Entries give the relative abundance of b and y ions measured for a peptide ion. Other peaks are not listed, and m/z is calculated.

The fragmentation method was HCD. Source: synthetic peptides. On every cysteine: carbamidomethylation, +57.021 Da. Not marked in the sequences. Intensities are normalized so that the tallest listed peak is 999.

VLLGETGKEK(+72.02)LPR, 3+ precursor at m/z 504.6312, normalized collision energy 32
175.119 675 y1+
213.160 412 b2+
272.172 999 y2+
293.190 3 y4++
326.244 12 b3+
357.711 2 y5++
383.265 17 b4+
385.256 42 y3+
421.758 34 y6++
450.269 61 y7++
464.261 3 b9++
500.793 187 y8++
564.319 7 b10++
565.314 83 y9++
585.372 86 y4+
593.825 516 y10++
613.356 8 b6+
650.367 903 y11++
706.909 150 y12++
714.414 154 y5+
842.509 40 y6+
899.531 115 y7+
1000.579 42 y8+
1129.621 7 y9+
1186.643 15 y10+

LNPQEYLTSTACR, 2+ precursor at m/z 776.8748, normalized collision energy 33
175.119 999 y1+
228.134 687 b2+
486.234 372 y8++
507.234 208 y4+
594.266 387 y5+
695.314 476 y6+
808.398 462 y7+
971.461 144 y8+

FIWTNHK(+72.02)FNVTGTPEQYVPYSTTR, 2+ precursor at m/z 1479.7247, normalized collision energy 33
175.119 134 y1+
261.160 127 b2+
464.246 136 y4+
724.362 999 y6+
799.389 217 b6+
823.431 121 y7+
999.505 175 b7+
1340.648 348 y11+
1498.717 204 y13+
1599.765 232 y14+
1959.945 187 y17+

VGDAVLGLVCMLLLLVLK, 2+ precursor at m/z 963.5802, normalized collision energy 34
147.113 11 y1+
157.097 24 b2+
272.124 152 b3+
343.161 7 b4+
442.230 999 b5+
555.314 87 b6+
612.335 171 b7+
725.419 23 b8+

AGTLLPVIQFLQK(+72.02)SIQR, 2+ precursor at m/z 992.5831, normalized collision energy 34
230.114 130 b3+
343.198 90 b4+
703.410 44 y5+
944.552 84 y7+
1091.621 120 y8+
1219.679 168 y9+
1332.763 168 y10+
1528.885 999 y12+

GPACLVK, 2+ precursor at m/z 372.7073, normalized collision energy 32
147.113 888 y1+
155.081 465 b2+
226.119 84 b3+
246.181 178 y2+
295.670 8 y5++
344.197 729 y6++
359.265 78 y3+
386.149 29 b4+
499.233 62 b5+
519.296 233 y4+
590.333 999 y5+
598.302 42 b6+
687.386 23 y6+

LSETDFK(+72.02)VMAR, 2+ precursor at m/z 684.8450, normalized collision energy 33
175.119 947 y1+
201.123 275 b2+
246.156 207 y2+
330.166 46 b3+
377.197 407 y3+
412.228 100 y6++
476.265 502 y4+
676.381 543 y5+
823.449 696 y6+
938.476 999 y7+
1039.524 764 y8+
1168.567 478 y9+
1255.599 484 y10+

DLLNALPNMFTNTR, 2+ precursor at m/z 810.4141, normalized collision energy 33
175.119 70 y1+
229.118 181 b2+
276.167 12 y2+
342.202 62 b3+
390.210 20 y3+
456.245 31 b4+
490.735 20 y8++
527.282 184 b5+
638.326 40 y5+
640.366 20 b6+
769.366 16 y6+
883.409 28 y7+
980.462 999 y8+
1093.546 156 y9+
1164.583 102 y10+
1278.626 112 y11+
1391.710 14 y12+